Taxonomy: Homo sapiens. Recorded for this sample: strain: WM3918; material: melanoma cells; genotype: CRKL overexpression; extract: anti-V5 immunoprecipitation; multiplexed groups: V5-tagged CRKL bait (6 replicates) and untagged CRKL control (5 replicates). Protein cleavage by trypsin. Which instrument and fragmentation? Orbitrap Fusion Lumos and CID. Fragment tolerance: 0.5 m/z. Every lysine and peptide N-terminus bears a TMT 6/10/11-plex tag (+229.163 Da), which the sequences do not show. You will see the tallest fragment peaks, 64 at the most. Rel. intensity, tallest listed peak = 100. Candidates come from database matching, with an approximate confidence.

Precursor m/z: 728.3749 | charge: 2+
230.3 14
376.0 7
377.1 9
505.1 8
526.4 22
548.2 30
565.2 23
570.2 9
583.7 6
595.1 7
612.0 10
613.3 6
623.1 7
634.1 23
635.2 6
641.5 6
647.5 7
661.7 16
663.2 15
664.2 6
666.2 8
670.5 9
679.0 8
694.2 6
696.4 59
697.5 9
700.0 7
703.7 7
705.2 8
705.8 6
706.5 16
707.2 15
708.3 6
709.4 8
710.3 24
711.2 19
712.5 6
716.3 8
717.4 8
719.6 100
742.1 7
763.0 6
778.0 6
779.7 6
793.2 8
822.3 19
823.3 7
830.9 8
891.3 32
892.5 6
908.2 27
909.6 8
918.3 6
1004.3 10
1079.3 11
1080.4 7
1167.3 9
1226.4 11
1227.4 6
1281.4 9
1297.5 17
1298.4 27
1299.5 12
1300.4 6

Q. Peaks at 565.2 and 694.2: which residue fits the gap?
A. The residue matching the gap of 129.0 is glutamate (E), residue mass 129.0.

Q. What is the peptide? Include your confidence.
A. FQEAGELYNR
Assignment confidence: 99%

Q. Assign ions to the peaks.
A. y4 565.2; y5 694.2; y6++ 376.0; y7 822.3; y9 1079.3; b1 377.1; b2 505.1; b3 634.1; b4 705.2; b6 891.3; b7 1004.3; b8 1167.3; b9 1281.4; y4-NH3 548.2; precursor-H2O++ 719.6; b3 M+1 635.2; y7 M+1 823.3; y9 M+1 1080.4